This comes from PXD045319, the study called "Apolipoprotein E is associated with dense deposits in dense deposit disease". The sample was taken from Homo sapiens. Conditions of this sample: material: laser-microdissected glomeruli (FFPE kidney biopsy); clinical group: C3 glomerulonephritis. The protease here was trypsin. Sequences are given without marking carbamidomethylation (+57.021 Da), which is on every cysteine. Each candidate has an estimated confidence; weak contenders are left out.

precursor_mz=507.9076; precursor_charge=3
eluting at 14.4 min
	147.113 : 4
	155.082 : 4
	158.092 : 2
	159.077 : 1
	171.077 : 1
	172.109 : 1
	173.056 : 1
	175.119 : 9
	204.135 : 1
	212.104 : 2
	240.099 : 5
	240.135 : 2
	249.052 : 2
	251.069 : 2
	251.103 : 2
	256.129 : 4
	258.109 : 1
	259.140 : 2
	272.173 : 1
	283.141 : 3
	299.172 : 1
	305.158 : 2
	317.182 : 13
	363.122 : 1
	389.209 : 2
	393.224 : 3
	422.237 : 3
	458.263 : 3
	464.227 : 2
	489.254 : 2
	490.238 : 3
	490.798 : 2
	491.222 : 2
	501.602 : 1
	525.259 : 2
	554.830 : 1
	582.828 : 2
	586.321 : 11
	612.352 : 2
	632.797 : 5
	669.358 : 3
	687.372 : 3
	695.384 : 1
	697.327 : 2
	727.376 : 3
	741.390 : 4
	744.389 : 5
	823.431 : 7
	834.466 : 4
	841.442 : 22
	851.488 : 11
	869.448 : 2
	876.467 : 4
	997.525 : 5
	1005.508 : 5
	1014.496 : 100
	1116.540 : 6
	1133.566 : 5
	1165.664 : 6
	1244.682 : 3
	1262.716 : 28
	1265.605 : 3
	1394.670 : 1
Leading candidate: QEMQEVQSSRSGR
P(correct): 0.90
Modified residues: none; Theoretical neutral mass: 1520.7002 Da; Precursor mass error: +0.5 ppm; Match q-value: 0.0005; Observed mass: 1520.701 Da; Order not shown by the fragments: V6-G12
Identified fragments:
175.12,y1
876.47,y8
1005.51,y9
1133.57,y10
697.33,y12++
258.11,b2
158.09,y1-NH3
1116.54,y10-NH3
240.10,b2-H2O